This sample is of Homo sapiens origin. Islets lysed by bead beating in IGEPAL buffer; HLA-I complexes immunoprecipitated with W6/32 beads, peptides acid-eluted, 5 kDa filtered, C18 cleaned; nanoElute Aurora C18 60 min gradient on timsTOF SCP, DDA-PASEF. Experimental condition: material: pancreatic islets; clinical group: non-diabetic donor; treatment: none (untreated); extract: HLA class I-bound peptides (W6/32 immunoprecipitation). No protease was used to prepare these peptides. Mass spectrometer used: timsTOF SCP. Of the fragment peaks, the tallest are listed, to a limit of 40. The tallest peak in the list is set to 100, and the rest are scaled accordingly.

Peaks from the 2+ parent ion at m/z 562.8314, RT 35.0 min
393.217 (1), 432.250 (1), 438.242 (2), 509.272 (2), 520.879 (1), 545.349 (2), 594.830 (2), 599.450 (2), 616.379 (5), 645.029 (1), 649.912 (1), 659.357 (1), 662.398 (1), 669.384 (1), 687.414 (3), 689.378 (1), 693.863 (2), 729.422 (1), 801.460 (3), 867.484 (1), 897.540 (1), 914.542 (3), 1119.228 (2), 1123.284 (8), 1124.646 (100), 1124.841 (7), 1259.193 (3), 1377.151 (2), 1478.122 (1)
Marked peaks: y4+ (545.35); y5+ (616.38); y6+ (687.41); y7+ (801.46); y8+ (914.54); b4+ (438.24); b5+ (509.27); precursor+ (1124.65)
Likeliest peptide: [Gln->pyro-Glu]-QVLNAALREK
Estimated confidence: high, 90%
Alternative assignments: none close
Modified residues: cyclisation to pyroglutamate on the N-terminus | Molecular formula: C49H85N15O15 | Mass error: +11.8 ppm | Matched intensity: 74% | Bonds covered: 5 of 9 | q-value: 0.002 | Species: Homo sapiens